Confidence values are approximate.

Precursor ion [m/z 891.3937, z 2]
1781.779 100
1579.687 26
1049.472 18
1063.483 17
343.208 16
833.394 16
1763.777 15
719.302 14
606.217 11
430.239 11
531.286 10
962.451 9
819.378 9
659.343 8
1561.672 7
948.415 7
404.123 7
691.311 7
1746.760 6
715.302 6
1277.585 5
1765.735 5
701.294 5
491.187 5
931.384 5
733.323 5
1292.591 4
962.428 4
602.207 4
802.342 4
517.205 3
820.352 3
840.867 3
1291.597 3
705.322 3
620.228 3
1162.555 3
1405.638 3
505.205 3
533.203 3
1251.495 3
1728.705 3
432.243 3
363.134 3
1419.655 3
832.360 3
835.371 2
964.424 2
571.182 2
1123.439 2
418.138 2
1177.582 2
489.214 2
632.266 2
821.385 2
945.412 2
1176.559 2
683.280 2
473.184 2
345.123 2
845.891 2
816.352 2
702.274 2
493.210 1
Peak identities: 343.208 is y_3+, 345.123 is b_3-H2O+, 363.134 is b_3+, 404.123 is int(C(+57.02)QD), 430.239 is y_4+, 473.184 is b_4-H2O+, 491.187 is b_4+, 517.205 is int(C(+57.02)QDI), 531.286 is y_5+, 533.203 is int(TEC(+71.04)Q), 606.217 is b_5+, 659.343 is y_6+, 691.311 is a_6+, 701.294 is b_6-H2O+, 702.274 is b_6-NH3+, 719.302 is b_6+, 802.342 is b_7-H2O+, 816.352 is y_7-NH3+, 820.352 is b_7+, 832.360 is y_14-NH3++, 833.394 is y_7+, 840.867 is y_14++, 931.384 is b_8-H2O+, 945.412 is y_8-NH3+, 962.428 is y_8+, 1063.483 is y_9+, 1123.439 is b_9+, 1176.559 is y_10+, 1251.495 is b_10+, 1291.597 is y_11+, 1292.591 is y_11+ isotope, 1419.655 is y_12+, 1561.672 is y_13-H2O+, 1579.687 is y_13+, 1781.779 is parent+
Best hit: TTC(+57.02)QDITEC(+71.04)QTSPAR, 90%
Modified residues: carbamidomethylation on C3 and propionamide on C9; Theoretical neutral mass: 1780.7720 Da; Matched intensity: 71%; Cleavages seen: 12 of 14; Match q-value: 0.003; From protein: Fibulin-2 (Fbln2, P37889); Location: 1108-1122; Observed mass: 1780.773 Da

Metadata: Organism: Mus musculus. Experimental condition: material: bone marrow myeloma cells; treatment: immunoprecipitation with anti-YBX1 antibody; extract: YBX1 immunoprecipitate, in-gel trypsin digest. The enzyme used for digestion was trypsin. Instrument: Q Exactive HF; fragmentation: CID.